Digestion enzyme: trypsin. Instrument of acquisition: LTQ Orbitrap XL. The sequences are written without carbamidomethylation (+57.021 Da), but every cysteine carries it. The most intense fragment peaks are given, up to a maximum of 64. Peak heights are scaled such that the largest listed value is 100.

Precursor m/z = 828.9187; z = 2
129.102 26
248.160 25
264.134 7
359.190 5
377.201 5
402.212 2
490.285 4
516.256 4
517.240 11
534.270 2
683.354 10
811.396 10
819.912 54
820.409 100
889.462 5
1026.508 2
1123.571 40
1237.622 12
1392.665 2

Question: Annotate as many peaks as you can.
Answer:
precursor-NH3 2+: 820.41
precursor-H2O 2+: 819.91
y(10): 1123.57
y(1)-H2O: 129.10
y(2): 248.16
y(11): 1237.62
b(4)-NH3: 517.24
y(12) 2+: 683.35
a(2): 264.13
y(3): 377.20
y(8): 889.46
y(3)-H2O: 359.19
y(4): 490.29
b(4)-H2O: 516.26
b(3)-H2O: 402.21
b(12)-NH3: 1392.67
y(9): 1026.51
b(4): 534.27

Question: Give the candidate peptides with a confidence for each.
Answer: QYKNPHNGEVIETK (99%)

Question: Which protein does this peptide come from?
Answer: Transcriptional regulator MvaT, P16 subunit (PP_1366, Q88N50), residues 85 to 98 (not unique: other genes encoding it, 1).

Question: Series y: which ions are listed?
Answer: y2, y3, y4, y8, y9, y10, y11 and y12.

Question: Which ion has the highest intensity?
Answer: The m/z 820.409 peak is precursor-NH3 2+, meaning the whole peptide after loss of ammonia.

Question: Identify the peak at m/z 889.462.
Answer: m/z 889.462 is labelled y(8), which refers to the last 8 residues (NGEVIETK), charge 1+.